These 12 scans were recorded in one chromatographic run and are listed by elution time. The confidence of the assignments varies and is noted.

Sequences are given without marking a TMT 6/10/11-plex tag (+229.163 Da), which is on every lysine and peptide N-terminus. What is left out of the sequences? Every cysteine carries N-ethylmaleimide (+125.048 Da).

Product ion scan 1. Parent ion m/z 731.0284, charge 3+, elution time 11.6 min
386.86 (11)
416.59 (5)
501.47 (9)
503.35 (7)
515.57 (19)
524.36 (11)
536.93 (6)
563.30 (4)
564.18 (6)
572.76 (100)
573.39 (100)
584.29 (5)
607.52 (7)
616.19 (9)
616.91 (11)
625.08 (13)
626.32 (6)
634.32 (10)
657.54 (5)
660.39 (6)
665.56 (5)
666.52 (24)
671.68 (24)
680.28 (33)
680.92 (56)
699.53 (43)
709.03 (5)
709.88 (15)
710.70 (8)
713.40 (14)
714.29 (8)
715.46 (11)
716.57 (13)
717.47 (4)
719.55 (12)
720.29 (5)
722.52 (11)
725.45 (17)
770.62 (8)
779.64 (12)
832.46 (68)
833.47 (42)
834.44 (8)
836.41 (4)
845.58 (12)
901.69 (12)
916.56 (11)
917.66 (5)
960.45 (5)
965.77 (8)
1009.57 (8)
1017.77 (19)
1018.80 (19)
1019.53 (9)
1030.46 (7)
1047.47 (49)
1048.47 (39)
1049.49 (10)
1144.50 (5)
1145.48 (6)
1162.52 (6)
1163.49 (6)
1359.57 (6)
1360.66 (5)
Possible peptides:
1) QREEQEDSQPTMLQSR (99%)
Precursor error: +4.4 ppm | Protein: Serine/threonine-protein kinase VRK2 (Vrk2, Q8BN21) | Species: Mus musculus | Observed mass: 2190.063 Da
Fragment matches:
mz,ion
386.86,b4(2+)
503.35,y4
515.57,b6(2+) or y9-H2O(2+)
524.36,y9(2+)
572.76,b7(2+)
616.19,b8(2+) or y5-H2O
634.32,y5
680.28,b9(2+)
779.64,b11(2+)
832.46,y7
833.47,y7 13C
901.69,b13(2+)
960.45,y8
965.77,b14(2+)
1030.46,y9-NH3
1047.47,y9
1048.47,y9 13C
1144.50,b7
1145.48,y10-NH3
1162.52,y10
1359.57,b9
1360.66,b9 13C

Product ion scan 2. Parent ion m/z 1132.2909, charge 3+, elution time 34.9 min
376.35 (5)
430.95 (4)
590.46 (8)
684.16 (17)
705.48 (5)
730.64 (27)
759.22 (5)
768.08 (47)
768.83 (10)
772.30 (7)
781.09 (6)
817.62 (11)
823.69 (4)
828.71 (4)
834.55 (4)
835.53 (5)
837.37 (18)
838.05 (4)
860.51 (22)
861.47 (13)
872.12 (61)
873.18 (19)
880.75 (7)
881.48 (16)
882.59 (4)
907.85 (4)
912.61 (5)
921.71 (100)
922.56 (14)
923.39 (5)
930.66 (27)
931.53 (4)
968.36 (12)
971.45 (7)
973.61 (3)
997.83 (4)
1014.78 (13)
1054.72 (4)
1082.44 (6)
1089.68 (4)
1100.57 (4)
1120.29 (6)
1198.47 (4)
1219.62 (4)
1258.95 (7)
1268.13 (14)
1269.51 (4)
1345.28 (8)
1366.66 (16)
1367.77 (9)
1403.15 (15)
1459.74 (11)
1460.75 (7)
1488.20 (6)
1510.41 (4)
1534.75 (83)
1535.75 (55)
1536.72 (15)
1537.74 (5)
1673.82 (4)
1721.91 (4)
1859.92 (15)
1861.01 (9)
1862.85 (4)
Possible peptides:
1) TKGDTPASAGDTLSVPAPAVQ[Deamidated]HEDTIK (75%)
2) TKGDTPASAGDTLSVPAPAVQHEDTIK via the M+1 peak (15%)
Deamidation and a 13C precursor both add about 1 Da.
Protein: MICOS complex subunit MIC60 (Immt, E9PVS5) | Species: Mus musculus | Observed mass: 3393.851 Da
Fragment matches for the first candidate:
mz,ion
376.35,y1
430.95,b4(2+)
590.46,y3
705.48,y4
730.64,b11(2+)
781.09,b12(2+)
834.55,y5
837.37,b13(2+)
860.51,b4
872.12,b14-H2O(2+)
921.71,b15-H2O(2+)
930.66,b15(2+)
968.36,y16(2+)
971.45,y6
1014.78,b17(2+)
1082.44,y7-H2O
1089.68,b19-H2O(2+)
1100.57,y7
1268.13,y23(2+)
1345.28,y25-H2O(2+)
1403.15,b24(2+)
1459.74,b11
1460.75,b11 13C
1510.41,b26(2+)
1535.75,y12
1536.72,y12 13C
1673.82,b13
1721.91,y14
1859.92,b15
1861.01,b15 13C

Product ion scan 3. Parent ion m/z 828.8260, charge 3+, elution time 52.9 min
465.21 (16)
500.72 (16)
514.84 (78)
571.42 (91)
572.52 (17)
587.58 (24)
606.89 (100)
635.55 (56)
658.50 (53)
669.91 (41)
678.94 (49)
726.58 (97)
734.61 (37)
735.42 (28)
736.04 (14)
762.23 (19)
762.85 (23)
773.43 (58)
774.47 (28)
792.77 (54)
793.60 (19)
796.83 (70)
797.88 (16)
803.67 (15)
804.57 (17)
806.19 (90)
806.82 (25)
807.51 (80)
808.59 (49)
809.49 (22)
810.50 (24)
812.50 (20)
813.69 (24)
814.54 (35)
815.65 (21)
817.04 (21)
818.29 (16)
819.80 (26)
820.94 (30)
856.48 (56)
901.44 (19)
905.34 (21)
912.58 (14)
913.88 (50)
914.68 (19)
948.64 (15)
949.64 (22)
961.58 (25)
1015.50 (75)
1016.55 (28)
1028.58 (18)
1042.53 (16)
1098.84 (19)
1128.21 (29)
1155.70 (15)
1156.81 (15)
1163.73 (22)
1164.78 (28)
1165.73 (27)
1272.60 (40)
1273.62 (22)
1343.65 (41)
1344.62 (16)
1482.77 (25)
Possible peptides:
1) KPGSTVIAGSINQN[Deamidated]GSLLIR (95%)
Precursor error: +3.4 ppm | Protein: Copper-transporting ATPase 1 (Atp7a, Q64430) | Species: Mus musculus | Observed mass: 2483.456 Da
Fragment matches:
mz,ion
465.21,b5(2+)
514.84,b6(2+)
571.42,b7(2+)
606.89,b8(2+)
635.55,b9(2+)
658.50,y6
669.91,b10-H2O(2+)
678.94,b10(2+)
726.58,b11-H2O(2+)
773.43,y7
774.47,y7 13C
792.77,b12(2+)
810.50,b4-H2O
856.48,b13(2+)
901.44,y8
912.58,b5-NH3
913.88,b14(2+)
949.64,y19(2+)
1015.50,y9
1016.55,y9 13C
1028.58,b6
1042.53,b17(2+)
1155.70,b19(2+)
1272.60,y12
1273.62,y12 13C
1343.65,y13
1344.62,y13 13C

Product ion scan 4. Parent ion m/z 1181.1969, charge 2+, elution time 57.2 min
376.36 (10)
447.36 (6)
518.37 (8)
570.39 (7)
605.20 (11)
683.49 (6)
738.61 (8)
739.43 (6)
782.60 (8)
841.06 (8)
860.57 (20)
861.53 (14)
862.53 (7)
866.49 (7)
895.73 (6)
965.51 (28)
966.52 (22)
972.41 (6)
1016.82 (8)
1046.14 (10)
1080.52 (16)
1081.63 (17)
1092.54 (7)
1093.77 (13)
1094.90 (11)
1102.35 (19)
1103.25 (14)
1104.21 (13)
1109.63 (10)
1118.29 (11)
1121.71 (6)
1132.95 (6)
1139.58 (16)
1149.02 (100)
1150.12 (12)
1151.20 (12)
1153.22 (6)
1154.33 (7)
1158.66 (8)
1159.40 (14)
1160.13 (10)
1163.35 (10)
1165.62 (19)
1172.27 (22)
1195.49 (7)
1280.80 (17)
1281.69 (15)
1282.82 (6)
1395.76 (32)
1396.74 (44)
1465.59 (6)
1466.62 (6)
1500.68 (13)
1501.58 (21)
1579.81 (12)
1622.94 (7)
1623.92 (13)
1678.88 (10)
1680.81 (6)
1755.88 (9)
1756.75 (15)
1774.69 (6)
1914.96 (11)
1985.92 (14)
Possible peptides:
1) VIQIVINRDDVQGYAAK via the M+1 peak (85%)
2) VIQIVIN[Deamidated]RDDVQGYAAK (10%)
Deamidation and a 13C precursor both add about 1 Da.
Protein: AP-2 complex subunit alpha-2 (Ap2a2, P17427) | Species: Mus musculus | Observed mass: 2360.379 Da (M+1 peak)
Fragment matches for the first candidate:
mz,ion
376.36,y1
447.36,y2
518.37,y3
570.39,b3
683.49,b4
782.60,b5
866.49,y6
965.51,y7
1016.82,y16(2+)
1080.52,y8
1165.62,b8
1195.49,y9
1280.80,b9
1281.69,b9 13C
1395.76,b10
1465.59,y11
1466.62,y11 13C
1622.94,b12

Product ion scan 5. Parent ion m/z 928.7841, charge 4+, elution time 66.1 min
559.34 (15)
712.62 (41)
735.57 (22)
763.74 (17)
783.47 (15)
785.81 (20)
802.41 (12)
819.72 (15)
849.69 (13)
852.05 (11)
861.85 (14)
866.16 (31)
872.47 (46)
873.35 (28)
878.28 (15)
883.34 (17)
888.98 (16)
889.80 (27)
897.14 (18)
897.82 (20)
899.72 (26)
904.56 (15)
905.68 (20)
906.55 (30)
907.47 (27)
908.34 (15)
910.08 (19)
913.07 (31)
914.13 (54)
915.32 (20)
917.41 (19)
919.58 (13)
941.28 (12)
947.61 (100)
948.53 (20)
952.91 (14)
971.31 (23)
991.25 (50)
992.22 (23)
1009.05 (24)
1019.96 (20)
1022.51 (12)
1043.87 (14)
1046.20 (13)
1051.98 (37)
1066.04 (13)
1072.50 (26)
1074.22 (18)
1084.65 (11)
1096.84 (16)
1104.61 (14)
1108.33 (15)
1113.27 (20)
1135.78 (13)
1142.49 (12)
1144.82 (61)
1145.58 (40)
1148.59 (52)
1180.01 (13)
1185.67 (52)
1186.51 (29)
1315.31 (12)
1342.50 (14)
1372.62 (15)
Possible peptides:
1) LTDELAPPKPPLPEGEVPPPRPPPPEEK via the M+1 peak (90%)
Protein: Vinculin (Vcl, Q64727) | Species: Mus musculus | Observed mass: 3711.107 Da (M+1 peak)
Fragment matches:
mz,ion
559.34,b3
712.62,b9(2+)
735.57,y11(2+)
783.47,b5-H2O
849.69,y13(2+)
866.16,b12(2+)
872.47,b6
873.35,b6 13C
878.28,y14(2+)
947.61,y22(3+)
991.25,y16(2+)
1022.51,y7
1051.98,y25(3+)
1072.50,b16(2+)
1144.82,y19(2+)
1372.62,y10

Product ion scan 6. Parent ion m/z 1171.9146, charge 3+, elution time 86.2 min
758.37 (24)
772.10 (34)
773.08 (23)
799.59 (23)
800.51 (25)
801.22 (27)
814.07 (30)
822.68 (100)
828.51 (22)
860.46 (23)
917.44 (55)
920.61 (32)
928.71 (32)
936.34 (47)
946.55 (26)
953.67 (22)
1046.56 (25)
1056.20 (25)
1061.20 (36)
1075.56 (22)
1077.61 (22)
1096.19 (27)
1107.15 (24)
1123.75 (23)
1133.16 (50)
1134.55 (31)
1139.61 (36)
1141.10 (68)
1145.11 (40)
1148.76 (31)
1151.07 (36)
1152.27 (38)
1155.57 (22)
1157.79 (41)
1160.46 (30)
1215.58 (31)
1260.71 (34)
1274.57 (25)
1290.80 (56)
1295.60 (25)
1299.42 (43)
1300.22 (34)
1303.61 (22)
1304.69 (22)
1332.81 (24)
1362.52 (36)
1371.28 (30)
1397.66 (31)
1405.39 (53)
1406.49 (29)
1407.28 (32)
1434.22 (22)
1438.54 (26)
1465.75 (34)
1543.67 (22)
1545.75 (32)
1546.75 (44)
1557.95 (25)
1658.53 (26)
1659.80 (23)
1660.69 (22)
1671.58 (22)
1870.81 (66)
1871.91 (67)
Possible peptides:
1) AVLASMDNENMHTPDIGGQGTTSQ[Deamidated]AIQDIIR (50%)
2) AVLASMDNENMHTPDIGGQGTTSQAIQ[Deamidated]DIIR (30%)
Same sequence; the site is what is uncertain.
Observed mass: 3512.722 Da
Fragment matches for the first candidate:
mz,ion
772.10,b12(2+)
828.51,y7
917.44,b7
928.71,b15(2+)
936.34,y18(2+)
1134.55,b20(2+)
1160.46,b9
1274.57,b10
1299.42,y24(2+)
1303.61,y12
1304.69,y12 13C
1405.39,b11
1406.49,b11 13C
1465.75,y27(2+)
1545.75,y15
1557.95,y29(2+)
1870.81,y18
1871.91,y18 13C

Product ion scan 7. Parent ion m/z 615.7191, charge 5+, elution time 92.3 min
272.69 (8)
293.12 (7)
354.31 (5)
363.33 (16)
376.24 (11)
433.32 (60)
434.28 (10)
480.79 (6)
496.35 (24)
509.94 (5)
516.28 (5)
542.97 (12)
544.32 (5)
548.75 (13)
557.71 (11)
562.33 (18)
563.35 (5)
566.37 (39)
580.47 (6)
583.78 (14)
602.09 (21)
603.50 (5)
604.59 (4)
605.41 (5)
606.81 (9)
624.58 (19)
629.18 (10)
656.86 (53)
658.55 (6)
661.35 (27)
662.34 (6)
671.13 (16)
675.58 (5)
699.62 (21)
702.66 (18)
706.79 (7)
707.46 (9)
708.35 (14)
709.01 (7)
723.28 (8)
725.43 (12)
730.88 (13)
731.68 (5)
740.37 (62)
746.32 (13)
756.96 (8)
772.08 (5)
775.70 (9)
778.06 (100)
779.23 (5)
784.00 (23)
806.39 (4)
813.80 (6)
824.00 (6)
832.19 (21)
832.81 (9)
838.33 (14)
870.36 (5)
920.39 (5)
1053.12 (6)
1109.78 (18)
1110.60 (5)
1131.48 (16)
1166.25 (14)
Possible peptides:
1) EVFGSGTACQVCPVHQILYEGK via the M+1 peak (98%)
Protein: Branched-chain-amino-acid aminotransferase, mitochondrial (Bcat2, O35855) | Species: Mus musculus | Observed mass: 3073.559 Da (M+1 peak)
Fragment matches:
mz,ion
363.33,y4(2+)
376.24,y1
433.32,y2
434.28,y2 13C
544.32,y3-H2O
562.33,y3
563.35,y3 13C
605.41,b3
658.55,y9(2+)
699.62,y14(3+)
708.35,y4-NH3 or b11-H2O(2+)
723.28,y15(3+)
725.43,y4
756.96,y16(3+)
806.39,b6
838.33,y5
920.39,b14-H2O(2+)
1053.12,b16-H2O(2+)
1109.78,b17-H2O(2+)
1166.25,b18-H2O(2+)

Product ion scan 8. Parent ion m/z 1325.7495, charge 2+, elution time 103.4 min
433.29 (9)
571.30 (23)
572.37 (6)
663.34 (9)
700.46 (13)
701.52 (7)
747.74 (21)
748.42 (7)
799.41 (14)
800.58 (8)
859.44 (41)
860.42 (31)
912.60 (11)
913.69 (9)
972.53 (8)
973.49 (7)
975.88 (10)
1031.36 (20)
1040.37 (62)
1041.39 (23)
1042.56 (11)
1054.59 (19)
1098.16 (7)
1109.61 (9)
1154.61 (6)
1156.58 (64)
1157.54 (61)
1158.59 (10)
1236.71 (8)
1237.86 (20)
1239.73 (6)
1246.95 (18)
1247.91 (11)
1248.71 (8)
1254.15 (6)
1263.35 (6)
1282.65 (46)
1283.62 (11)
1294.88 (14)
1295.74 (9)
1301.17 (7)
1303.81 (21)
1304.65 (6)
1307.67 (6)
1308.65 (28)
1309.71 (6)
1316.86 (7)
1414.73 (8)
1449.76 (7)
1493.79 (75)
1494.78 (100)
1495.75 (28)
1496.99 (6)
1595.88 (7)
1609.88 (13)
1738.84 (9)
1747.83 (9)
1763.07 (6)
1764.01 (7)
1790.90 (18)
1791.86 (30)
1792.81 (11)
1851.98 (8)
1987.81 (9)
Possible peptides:
1) LIDEVIEDTRYTLPVTEGK via the M+1 peak (99%)
Protein: Myoferlin (Myof, Q69ZN7) | Species: Mus musculus | Observed mass: 2649.484 Da (M+1 peak)
Fragment matches:
mz,ion
433.29,y2
571.30,b3
572.37,b3 13C
663.34,y4
700.46,b4
701.52,b4 13C
799.41,b5
800.58,b5 13C
859.44,y6
912.60,b6
972.53,y7
1040.37,y16(2+)
1154.61,y18(2+)
1156.58,b8
1236.71,y9
1239.73,b9-H2O
1493.79,y11
1763.07,a13
1790.90,b13

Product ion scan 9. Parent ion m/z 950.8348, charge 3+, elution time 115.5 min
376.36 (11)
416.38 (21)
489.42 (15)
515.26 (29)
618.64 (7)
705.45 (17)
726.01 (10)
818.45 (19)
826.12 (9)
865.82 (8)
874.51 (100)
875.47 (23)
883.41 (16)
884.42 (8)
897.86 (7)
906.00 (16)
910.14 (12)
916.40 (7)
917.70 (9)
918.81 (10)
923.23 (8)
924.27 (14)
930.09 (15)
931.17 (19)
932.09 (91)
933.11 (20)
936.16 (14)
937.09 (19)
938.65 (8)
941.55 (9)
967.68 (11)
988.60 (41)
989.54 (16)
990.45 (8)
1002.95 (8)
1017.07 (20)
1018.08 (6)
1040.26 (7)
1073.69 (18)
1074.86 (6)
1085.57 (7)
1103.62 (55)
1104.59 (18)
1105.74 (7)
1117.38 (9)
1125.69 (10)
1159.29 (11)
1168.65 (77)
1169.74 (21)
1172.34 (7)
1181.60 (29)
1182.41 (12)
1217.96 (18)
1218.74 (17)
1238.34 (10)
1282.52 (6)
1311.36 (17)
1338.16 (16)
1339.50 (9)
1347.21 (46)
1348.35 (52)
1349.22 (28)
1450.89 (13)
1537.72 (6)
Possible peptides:
1) GEVPCTVTTASPLDDAVLSELK + a sodium ion in place of a proton (+21.982 Da) (site open) (90%)
Protein: ATP synthase peripheral stalk subunit OSCP, mitochondrial (Atp5po, Q9DB20) | Species: Mus musculus | Observed mass: 2849.483 Da
Fragment matches:
mz,ion
376.36,y1
489.42,y2
515.26,b3
705.45,y4
726.01,y11(2+)
818.45,y5
874.51,b14(2+)
906.00,y15(2+)
917.70,y6
932.09,b15(2+)
941.55,b6
967.68,b16(2+)
988.60,y7
989.54,y7 13C
1017.07,b17(2+)
1073.69,b18(2+)
1085.57,y8-H2O
1103.62,y8
1104.59,y8 13C
1117.38,b19(2+)
1168.65,y19(2+)
1181.60,b20(2+)
1217.96,y20(2+)
1238.34,b21(2+)
1282.52,y21(2+)
1450.89,y11
1537.72,y12

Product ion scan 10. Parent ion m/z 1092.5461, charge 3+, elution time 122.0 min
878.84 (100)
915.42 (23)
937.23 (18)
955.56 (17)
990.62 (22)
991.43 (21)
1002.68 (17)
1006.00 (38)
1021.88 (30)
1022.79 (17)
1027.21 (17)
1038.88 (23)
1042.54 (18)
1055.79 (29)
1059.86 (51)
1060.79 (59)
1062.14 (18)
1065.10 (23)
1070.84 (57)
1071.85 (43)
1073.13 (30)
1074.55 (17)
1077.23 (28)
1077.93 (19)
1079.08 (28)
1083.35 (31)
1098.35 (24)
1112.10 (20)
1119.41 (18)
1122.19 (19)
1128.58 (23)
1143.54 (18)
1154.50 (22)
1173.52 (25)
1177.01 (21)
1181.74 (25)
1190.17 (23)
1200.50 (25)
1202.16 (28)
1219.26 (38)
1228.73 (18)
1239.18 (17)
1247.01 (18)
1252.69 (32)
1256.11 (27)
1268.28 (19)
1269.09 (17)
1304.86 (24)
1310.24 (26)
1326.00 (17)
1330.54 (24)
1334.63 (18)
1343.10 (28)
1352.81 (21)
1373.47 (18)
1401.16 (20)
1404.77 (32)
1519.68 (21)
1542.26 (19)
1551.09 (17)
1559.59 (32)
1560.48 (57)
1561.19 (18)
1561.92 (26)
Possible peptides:
1) TMTQSLVTLAEDNMAFFSSQGPGETARR via the M+1 peak (50%)
Observed mass: 3274.616 Da (M+1 peak)
Fragment matches:
mz,ion
878.84,y16(2+)
990.62,b7
1074.55,b8-NH3
1128.58,y11-NH3
1404.77,b11
1519.68,b12
1551.09,b27(2+)

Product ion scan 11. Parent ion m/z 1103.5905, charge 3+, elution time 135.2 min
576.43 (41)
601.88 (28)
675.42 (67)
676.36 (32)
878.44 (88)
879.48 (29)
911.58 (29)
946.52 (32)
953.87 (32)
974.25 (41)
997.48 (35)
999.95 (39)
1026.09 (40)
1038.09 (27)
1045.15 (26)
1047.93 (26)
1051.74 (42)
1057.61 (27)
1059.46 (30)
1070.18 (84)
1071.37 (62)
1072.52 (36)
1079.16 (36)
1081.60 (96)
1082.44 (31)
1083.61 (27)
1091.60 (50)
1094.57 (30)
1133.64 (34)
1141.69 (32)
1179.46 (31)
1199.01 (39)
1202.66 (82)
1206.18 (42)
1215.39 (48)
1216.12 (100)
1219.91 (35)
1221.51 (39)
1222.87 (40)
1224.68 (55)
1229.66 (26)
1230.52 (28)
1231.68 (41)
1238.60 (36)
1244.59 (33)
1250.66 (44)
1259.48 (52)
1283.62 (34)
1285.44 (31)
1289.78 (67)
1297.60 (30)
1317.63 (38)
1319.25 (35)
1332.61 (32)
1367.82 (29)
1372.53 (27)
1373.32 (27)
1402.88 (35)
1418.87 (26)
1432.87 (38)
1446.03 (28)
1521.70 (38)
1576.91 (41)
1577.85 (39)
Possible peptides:
1) DVSSLFPDVVNCMQ[Deamidated]TDNLELKK (30%)
2) DVSSLFPDVVN[Deamidated]CMQTDNLELKK (20%)
3) DVSSLFPDVVNCMQTDNLELKK via the M+1 peak (5%)
Observed mass: 3307.750 Da
Fragment matches for the first candidate:
mz,ion
601.88,y6(2+)
878.44,b6
879.48,b6 13C
953.87,y11(2+)
1045.15,b16-H2O(2+)
1202.66,y6
1216.12,y16(2+)
1289.78,y17(2+)
1317.63,y7
1402.88,b11
1418.87,y8

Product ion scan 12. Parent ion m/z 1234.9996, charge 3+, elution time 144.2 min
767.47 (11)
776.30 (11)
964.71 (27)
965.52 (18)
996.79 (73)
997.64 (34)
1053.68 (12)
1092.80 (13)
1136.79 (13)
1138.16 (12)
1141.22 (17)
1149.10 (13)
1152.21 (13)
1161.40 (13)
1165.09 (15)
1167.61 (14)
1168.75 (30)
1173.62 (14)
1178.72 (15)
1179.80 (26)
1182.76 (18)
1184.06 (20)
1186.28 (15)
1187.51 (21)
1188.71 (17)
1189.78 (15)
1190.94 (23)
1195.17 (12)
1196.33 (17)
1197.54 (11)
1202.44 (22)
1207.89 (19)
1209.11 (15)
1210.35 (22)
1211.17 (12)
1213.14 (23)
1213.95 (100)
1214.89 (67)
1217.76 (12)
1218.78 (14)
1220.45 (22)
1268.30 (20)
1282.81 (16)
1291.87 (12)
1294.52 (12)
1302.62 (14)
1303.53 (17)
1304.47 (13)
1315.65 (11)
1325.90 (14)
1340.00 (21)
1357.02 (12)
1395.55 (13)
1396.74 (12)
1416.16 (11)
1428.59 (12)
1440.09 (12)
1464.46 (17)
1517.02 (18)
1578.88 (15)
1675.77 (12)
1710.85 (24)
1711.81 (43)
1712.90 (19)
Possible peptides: no peptide assigned
Observed mass: 3701.977 Da

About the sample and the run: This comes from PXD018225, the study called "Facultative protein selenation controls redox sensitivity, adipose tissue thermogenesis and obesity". Taxon: Mus musculus. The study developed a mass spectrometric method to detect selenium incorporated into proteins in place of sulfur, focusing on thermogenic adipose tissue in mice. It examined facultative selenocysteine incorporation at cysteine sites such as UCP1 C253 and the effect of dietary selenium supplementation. Digestion protease: trypsin. Precursors were fragmented using CID; instrument: LTQ Orbitrap Velos. Fragments were measured at unit resolution, so match them within 0.5 m/z.